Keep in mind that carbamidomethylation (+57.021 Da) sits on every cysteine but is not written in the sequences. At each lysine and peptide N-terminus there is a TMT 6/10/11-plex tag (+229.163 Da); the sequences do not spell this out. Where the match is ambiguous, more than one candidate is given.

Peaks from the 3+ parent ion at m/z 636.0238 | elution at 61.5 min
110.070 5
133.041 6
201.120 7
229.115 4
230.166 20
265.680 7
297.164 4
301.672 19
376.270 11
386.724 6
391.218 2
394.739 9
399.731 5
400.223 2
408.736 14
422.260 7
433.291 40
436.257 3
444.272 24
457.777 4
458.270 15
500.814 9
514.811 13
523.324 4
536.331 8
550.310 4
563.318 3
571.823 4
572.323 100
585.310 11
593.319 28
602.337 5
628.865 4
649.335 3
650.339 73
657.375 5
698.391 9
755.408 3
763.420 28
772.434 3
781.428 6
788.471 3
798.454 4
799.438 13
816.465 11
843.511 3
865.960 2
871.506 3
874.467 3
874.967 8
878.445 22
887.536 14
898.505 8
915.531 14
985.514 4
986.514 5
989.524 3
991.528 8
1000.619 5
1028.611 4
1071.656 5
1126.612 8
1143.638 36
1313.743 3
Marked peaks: {"133.041": "immonium C(cam)", "201.120": "TV internal", "229.115": "DI internal", "230.166": "whole tag", "297.164": "y3 2+", "301.672": "b3 2+", "376.270": "y1", "399.731": "b5-H2O 2+", "400.223": "b5-NH3 2+", "408.736": "b5 2+", "433.291": "y2", "458.270": "b6 2+", "514.811": "b7 2+", "563.318": "b8-H2O 2+", "572.323": "b8 2+", "585.310": "b3-NH3", "593.319": "y3", "602.337": "b3", "628.865": "b9 2+", "650.339": "y4", "657.375": "b10 2+", "698.391": "b4-NH3", "763.420": "y5", "788.471": "a5", "798.454": "b5-H2O", "799.438": "b5-NH3", "816.465": "b5", "878.445": "y6", "887.536": "a6", "898.505": "b6-NH3", "915.531": "b6", "991.528": "y7", "1000.619": "a7", "1028.611": "b7", "1126.612": "b8-NH3", "1143.638": "b8", "1313.743": "b10"}
Suggested sequence: TRDITVLDLGCGK [very high, 99%]
Modified residues: only the fixed ones
Chemical formula: C76[13C]8H146N20[15N]2O25S
Theoretical neutral mass: 1905.0759 Da
Share of listed intensity explained: 80%
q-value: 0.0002
Taxon: Mus musculus
Neutral mass: 1905.050 Da
Order not fixed by the main ion series: T1-D3, I4-T5

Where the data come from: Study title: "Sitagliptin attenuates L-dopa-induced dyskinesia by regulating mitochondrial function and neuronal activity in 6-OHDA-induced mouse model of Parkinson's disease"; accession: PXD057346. Organism(s): Mus musculus. Conditions of this sample: run type: fraction series; material: striatum; mixed conditions: vehicle + L-dopa and sitagliptin + L-dopa; fraction: fraction 07. The peptides come from proteins digested with trypsin. The instrument was Orbitrap Exploris 240, and the fragmentation method was HCD.